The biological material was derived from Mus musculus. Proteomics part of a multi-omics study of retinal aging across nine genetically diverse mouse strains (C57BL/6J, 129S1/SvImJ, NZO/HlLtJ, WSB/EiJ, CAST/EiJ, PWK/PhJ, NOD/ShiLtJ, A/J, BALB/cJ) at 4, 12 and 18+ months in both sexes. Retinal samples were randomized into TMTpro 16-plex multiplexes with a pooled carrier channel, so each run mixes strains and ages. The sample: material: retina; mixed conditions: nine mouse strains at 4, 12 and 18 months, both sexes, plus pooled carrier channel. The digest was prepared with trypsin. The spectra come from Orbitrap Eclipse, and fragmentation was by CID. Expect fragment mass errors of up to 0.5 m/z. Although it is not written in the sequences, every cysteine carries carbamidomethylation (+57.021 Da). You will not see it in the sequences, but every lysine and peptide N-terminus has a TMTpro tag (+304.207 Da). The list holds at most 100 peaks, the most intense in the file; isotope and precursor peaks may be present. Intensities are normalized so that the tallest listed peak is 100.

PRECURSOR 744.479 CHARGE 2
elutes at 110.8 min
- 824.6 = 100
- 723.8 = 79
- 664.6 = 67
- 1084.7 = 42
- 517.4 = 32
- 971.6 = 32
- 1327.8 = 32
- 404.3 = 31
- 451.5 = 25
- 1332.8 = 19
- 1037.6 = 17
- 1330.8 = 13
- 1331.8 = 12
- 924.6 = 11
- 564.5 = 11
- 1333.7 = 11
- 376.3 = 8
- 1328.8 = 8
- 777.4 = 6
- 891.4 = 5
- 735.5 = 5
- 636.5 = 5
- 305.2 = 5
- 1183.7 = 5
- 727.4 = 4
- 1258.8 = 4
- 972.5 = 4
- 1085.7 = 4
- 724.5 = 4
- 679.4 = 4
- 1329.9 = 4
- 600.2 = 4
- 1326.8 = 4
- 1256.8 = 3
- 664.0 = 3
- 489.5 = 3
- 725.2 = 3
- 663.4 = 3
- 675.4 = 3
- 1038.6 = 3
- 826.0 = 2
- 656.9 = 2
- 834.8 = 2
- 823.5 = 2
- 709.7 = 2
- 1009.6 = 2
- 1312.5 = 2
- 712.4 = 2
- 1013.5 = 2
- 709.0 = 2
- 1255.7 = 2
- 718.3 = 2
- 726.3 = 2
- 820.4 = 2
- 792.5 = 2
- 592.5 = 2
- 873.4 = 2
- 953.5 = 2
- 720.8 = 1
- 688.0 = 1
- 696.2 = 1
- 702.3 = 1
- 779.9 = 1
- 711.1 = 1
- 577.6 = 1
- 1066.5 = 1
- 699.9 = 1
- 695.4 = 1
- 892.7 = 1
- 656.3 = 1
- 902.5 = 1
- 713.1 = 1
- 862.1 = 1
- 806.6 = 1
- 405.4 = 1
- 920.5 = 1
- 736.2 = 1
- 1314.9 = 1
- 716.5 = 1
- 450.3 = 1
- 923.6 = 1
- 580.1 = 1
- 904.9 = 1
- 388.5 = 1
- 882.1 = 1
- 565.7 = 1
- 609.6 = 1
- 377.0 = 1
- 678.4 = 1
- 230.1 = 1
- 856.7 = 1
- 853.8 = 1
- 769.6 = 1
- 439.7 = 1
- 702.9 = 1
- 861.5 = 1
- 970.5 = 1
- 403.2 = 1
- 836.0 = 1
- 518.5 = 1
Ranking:
  VLFPYIK	0.99
PTMs: only the fixed ones | Elemental formula: C62[13C]14H120N10[15N]4O15 | Calculated monoisotopic mass: 1486.9409 Da | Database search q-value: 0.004 | Observed mass: 1486.943 Da | Peptide ends: one end was not made by the enzyme
Peaks accounted for:
m/z 376.3: a1
m/z 404.3: b1
m/z 405.4: b1 isotope
m/z 451.5: y1
m/z 489.5: a2
m/z 517.4: b2
m/z 518.5: b2 isotope
m/z 564.5: y2
m/z 636.5: a3
m/z 664.6: b3
m/z 727.4: y3
m/z 735.5: precursor-H2O++
m/z 824.6: y4
m/z 924.6: b5
m/z 971.6: y5
m/z 972.5: y5 isotope
m/z 1009.6: a6
m/z 1037.6: b6
m/z 1038.6: b6 isotope
m/z 1084.7: y6
m/z 1085.7: y6 isotope